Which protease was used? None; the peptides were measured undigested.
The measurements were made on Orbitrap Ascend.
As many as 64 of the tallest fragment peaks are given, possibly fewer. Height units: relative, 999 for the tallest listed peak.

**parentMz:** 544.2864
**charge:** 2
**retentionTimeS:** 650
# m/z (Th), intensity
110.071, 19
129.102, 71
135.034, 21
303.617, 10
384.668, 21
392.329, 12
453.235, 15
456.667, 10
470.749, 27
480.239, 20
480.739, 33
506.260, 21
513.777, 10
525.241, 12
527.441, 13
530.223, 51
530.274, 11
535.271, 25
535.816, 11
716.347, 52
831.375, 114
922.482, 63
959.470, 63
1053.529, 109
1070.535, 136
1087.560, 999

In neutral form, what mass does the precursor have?
1086.558 Da, from (m/z − 1.00728) × 2.

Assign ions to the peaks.
716.347 is y6, 831.375 is y7, 959.470 is y8, 480.239 is y8²⁺, 922.482 is b8, 453.235 is b8-NH3²⁺, 1087.560 is precursor, 110.071 is immonium H

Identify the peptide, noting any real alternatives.
1) KKDGERHAF, confident, 99%

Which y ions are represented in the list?
y6, y7 and y8.

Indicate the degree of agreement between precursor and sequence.
Using the theoretical m/z of 544.2858, one obtains an error of +1.1 ppm.